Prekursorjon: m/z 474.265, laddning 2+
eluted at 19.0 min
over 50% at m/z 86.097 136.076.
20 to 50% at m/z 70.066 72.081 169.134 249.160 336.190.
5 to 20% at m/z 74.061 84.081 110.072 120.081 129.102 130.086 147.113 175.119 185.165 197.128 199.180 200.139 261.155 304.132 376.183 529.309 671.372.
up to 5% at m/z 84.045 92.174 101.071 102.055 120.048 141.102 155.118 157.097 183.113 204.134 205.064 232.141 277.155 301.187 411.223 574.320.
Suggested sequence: IYPVVDGGK, confident
PTMs: none
Formula: C44H70N10O13
Monoisotopic mass: 946.5124 Da
Share of listed intensity explained: 79%
Bonds covered: 6 of 8
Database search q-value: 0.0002
Source protein: CBS domain-containing protein (VSAL_I2064, B6EHT6)
Position in protein: 105-113
Organism: Aliivibrio salmonicida
Precursor neutral mass: 946.515 Da
Residues the ladder does not order: I1-Y2
Peak assignments: y1 +K at 147.113, y2 +G at 204.134, y3 +G at 261.155, y4 +D at 376.183, y6 +VV at 574.320, y7 +P at 671.372, y7 2+ at 336.190, b2 +IY at 277.155, y1-H2O at 129.102, y1-NH3 at 130.086, a2 at 249.160, int PV-CO at 169.134, int PV at 197.128, int PVVD at 411.223, P immonium at 70.066, V immonium at 72.081, K-NH3 immonium at 84.081, L/I immonium at 86.097, Y immonium at 136.076

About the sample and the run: Sample: Aliivibrio salmonicida LFI1238. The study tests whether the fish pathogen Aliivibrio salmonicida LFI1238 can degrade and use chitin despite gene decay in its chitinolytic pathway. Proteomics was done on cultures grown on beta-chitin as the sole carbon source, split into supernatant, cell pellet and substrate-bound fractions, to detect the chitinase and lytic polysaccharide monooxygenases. Recorded for this sample: strain: LFI1238; medium: minimal medium with 1% beta-chitin as sole carbon source; time: mid-exponential phase. The proteins were cleaved with trypsin. Setup: Q Exactive, HCD.